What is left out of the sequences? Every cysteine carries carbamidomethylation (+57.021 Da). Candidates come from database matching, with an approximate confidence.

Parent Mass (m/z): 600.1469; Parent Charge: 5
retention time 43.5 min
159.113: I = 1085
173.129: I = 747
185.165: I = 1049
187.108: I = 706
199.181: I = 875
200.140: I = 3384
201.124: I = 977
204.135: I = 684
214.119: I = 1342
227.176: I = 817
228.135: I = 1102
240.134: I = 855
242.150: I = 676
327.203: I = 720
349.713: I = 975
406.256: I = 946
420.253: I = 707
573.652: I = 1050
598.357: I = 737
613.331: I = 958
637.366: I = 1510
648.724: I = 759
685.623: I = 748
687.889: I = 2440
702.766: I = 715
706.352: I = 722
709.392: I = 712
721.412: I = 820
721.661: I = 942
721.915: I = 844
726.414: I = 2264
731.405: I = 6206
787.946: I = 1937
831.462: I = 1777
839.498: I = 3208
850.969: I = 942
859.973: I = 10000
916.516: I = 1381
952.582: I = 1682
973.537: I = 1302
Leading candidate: LQKNEILLVNIGSLSTGGRISATKGDLAK (prob. 90%)
PTMs: none
Elemental formula: C130H230N38O42
Mass error: -1.6 ppm
Intensity explained: 78%
Bonds covered: 13 of 28
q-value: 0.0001
Protein: Eukaryotic translation initiation factor 2 subunit 3 (eIF2gamma, Q24208)
Residues the ladder does not order: L1-Q2, K3-E5, G17-K29
Ions assigned: [(199.181, "int. IL-28"), (200.140, "y2-18"), (201.124, "y2-17"), (214.119, "int. VN"), (227.176, "int. IL"), (228.135, "int. NI"), (242.150, "b2"), (327.203, "int. LVN"), (420.253, "b7(2+)"), (573.652, "y18(3+)"), (613.331, "b5"), (637.366, "y13(2+)"), (687.889, "y14(2+)"), (709.392, "b6-17"), (726.414, "b6"), (731.405, "y15(2+)"), (787.946, "y16(2+)"), (831.462, "y17(2+)"), (839.498, "b7"), (850.969, "y18-18(2+)"), (859.973, "y18(2+)"), (916.516, "y19(2+)"), (952.582, "b8"), (973.537, "y20(2+)")]

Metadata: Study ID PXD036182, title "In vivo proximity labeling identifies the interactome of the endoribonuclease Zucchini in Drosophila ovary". Species sampled: Drosophila melanogaster. TurboID proximity labeling in Drosophila ovaries was used to map the proximal proteome of the piRNA biogenesis endoribonuclease Zucchini (Zuc). Biotinylated peptides from ovaries expressing Zuc-TurboID were compared with a control TurboID construct, here a nuclear export signal (NES) TurboID. Sample conditions: material: ovary; genotype: transgenic Zucchini-TurboID; treatment: bait: Zucchini-TurboID; extract: streptavidin-enriched biotinylated peptides. Proteins were cut into peptides with trypsin. Run on Orbitrap Eclipse, fragmented with HCD.